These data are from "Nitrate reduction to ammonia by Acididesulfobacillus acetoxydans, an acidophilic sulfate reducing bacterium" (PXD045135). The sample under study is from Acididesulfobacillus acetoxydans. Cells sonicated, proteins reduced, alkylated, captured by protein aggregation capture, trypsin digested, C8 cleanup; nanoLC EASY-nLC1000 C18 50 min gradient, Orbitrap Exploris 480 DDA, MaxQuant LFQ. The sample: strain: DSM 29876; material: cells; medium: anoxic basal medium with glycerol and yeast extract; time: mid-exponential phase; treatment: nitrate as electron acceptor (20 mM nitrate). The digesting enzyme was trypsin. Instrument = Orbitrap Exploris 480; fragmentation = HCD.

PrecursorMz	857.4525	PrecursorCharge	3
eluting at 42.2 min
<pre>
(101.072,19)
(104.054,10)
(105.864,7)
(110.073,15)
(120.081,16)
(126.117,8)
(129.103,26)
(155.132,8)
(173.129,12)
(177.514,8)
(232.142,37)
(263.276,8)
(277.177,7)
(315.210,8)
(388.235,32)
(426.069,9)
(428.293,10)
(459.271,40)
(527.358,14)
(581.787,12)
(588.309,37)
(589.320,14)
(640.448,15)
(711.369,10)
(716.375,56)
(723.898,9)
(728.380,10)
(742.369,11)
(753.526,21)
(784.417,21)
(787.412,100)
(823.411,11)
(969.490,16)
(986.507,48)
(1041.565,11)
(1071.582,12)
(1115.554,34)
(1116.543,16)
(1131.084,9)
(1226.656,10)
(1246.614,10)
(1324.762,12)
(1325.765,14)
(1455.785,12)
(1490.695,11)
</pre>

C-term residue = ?
Arginine, symbol R.

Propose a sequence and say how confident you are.
VKSLVLLGQAADEMEQAAQEAGVGR, 0.98

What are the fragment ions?
101.072 imm. Q
104.054 imm. M
232.142 y2
315.210 b3
388.235 y4
428.293 b4
459.271 y5
527.358 b5
588.309 y6
640.448 b6
716.375 y7
753.526 b7
784.417 b15-NH3 2+
787.412 y8
969.490 y10-NH3
986.507 y10
1115.554 y11
1246.614 y12
1324.762 b13
1325.765 b13 13C
1455.785 b14

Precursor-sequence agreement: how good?
We calculate m/z 857.4463, so the error is +7.3 ppm.